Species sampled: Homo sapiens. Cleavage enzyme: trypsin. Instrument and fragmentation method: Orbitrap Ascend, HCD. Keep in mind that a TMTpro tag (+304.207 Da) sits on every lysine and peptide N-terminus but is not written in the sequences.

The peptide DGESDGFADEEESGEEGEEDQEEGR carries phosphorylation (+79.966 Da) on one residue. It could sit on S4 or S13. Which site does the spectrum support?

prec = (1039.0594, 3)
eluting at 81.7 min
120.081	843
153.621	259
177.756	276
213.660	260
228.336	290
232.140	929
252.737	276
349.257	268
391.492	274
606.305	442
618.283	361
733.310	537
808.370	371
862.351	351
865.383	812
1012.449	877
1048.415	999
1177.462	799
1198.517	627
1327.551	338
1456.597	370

With the modification on S13 there is a fit to b6 at 865.383, b7 at 1012.449 and b9 at 1198.517; with it on S4 there is not. The modified residue is S13: DGESDGFADEEES(+79.97)GEEGEEDQEEGR.

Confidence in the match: firm, 99%
Annotation: imm F 120.081, y2 232.140, b3 606.305, y5 618.283, y6 733.310, b5 808.370, y7 862.351, b6 865.383, b7 1012.449, y9 1048.415, y10 1177.462, b9 1198.517, b10 1327.551, b11 1456.597